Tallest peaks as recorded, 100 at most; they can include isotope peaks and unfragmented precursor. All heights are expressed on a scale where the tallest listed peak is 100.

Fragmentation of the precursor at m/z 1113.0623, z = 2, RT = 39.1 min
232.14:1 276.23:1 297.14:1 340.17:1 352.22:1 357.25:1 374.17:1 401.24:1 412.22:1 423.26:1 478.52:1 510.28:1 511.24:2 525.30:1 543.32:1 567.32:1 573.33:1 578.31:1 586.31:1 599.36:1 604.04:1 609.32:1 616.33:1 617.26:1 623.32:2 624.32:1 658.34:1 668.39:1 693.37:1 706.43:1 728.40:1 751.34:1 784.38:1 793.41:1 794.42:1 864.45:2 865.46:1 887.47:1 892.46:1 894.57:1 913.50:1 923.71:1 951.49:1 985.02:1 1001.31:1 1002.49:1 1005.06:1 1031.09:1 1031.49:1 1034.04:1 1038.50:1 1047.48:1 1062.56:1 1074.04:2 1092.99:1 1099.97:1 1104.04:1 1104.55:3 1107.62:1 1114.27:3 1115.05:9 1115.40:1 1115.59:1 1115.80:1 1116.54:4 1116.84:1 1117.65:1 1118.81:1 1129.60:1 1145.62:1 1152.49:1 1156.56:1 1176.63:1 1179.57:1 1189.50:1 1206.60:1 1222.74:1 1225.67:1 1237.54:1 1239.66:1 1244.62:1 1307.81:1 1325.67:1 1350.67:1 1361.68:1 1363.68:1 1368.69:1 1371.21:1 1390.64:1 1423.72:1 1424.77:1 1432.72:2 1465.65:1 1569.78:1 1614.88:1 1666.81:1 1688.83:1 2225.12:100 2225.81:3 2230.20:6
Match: GTHVDLGLASANVDFAFSLYK - 0.60 or something unlisted - 0.40
Annotation: y3 423.26, y6 728.40, y12 1361.68, y13 1432.72, y19 2+ 1034.04, b6 623.32, b8 793.41, b9 864.45, b10 951.49, b14 1350.67, b13-H2O 2+ 609.32, b20-NH3 2+ 1031.49, precursor-H2O 2+ 1104.04, precursor-NH3 2+ 1104.55, precursor 2225.12, b6 13C 624.32, b8 13C 794.42, b9 13C 865.46

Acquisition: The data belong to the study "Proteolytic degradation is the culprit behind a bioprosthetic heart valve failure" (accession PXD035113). The sample was taken from Homo sapiens. The study asks which factors drive structural valve deterioration of bioprosthetic heart valves fixed with ethylene glycol diglycidyl ether (EGDE) instead of glutaraldehyde. Proteomes of EGDE-treated bioprosthetic valves explanted because of structural valve deterioration were compared with native aortic valves excised for calcific aortic valve disease. Proteins were digested with trypsin. Spectra were acquired on maXis.